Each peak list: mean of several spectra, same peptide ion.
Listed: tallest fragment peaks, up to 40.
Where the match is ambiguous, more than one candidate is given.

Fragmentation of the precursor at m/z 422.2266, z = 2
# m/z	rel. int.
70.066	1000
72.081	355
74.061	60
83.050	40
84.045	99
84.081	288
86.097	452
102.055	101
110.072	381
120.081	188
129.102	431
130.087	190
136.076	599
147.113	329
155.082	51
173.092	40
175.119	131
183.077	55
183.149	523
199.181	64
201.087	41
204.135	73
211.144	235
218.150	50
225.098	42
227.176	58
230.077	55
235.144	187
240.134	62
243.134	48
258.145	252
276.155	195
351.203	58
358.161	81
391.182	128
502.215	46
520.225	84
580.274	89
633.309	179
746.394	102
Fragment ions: 147.113 = y(1) | 276.155 = y(2) | 391.182 = y(3) | 520.225 = y(4) | 633.309 = y(5) | 746.394 = y(6) | 211.144 = b(2) | 129.102 = y(1)-H2O | 130.087 = y(1)-NH3 | 258.145 = y(2)-H2O | 502.215 = y(4)-H2O | 183.149 = a(2) | 199.181 = internal LL-CO | 227.176 = internal LL | 243.134 = internal LE | 358.161 = internal LED | 70.066 = immonium P | 84.045 = immonium E-H2O | 84.081 = immonium K-NH3 | 86.097 = immonium L/I | 102.055 = immonium E
Candidates: {"PLLEDEK": 0.99}
Modified residues: none; Elemental formula: C37H62N8O14

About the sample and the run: The material is from Escherichia coli. Tandem mass spectra were obtained by HCD.